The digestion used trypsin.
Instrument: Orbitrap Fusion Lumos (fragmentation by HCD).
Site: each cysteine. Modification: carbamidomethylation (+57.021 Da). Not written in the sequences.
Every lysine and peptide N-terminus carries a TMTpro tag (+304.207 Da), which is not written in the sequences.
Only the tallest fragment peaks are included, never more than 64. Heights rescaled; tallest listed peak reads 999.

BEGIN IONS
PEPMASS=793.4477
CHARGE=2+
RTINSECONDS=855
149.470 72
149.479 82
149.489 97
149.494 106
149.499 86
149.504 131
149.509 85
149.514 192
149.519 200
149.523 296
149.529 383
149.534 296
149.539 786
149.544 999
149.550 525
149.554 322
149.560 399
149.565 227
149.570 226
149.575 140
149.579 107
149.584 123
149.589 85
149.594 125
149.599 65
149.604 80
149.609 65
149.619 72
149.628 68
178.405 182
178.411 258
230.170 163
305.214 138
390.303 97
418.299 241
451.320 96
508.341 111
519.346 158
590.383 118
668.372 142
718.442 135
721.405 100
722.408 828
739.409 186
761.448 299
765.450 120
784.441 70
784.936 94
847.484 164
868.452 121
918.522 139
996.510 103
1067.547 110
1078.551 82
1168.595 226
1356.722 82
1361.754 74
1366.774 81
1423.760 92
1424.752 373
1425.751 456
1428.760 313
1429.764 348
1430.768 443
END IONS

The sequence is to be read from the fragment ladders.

The neutral mass calculated from the precursor m/z 793.4477 and charge 2+ is 1584.881 Da.

y ladder from the C-terminus, baseline water + proton = 19.018:
y1 451.320: +432.302 = K(+304.21)
y2 508.341: +57.021 = G
y3 668.372: +160.031 = C(+57.02)
y4 739.409: +71.037 = A
y5 868.452: +129.043 = E
y6 996.510: +128.058 = Q
y7 1067.547: +71.037 = A
y8 1168.595: +101.048 = T
Remaining mass between the last y ion and MH+: 417.29 = L/I with the terminal +304.21

b-ion series, N-terminus onward, starting at 1.007 (a proton):
b1 418.299: +417.292 = L/I with the terminal +304.21
b2 519.346: +101.047 = T
b3 590.383: +71.037 = A
b4 718.442: +128.059 = Q
b5 847.484: +129.042 = E
b6 918.522: +71.038 = A
b7 1078.551: +160.029 = C(+57.02)
The whole peptide (MH+ - H2O) lies 489.33 above the last b ion, matching a gap, perhaps G + K(+304.21)

With a calculated mass of 1584.879 Da, LTAQEACGK is the matched peptide. Note that the steps do not separate L from I.

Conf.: 99%
Peak labels:
m/z 418.30: b1
m/z 1168.60: y8
m/z 739.41: y4
m/z 847.48: b5
m/z 519.35: b2
m/z 668.37: y3
m/z 918.52: b6
m/z 305.21: whole tag
m/z 718.44: b4
m/z 868.45: y5
m/z 590.38: b3
m/z 508.34: y2
m/z 1067.55: y7
m/z 996.51: y6
m/z 390.30: a1
m/z 451.32: y1
m/z 784.94: precursor-NH3 2+
m/z 1078.55: b7
m/z 784.44: precursor-H2O 2+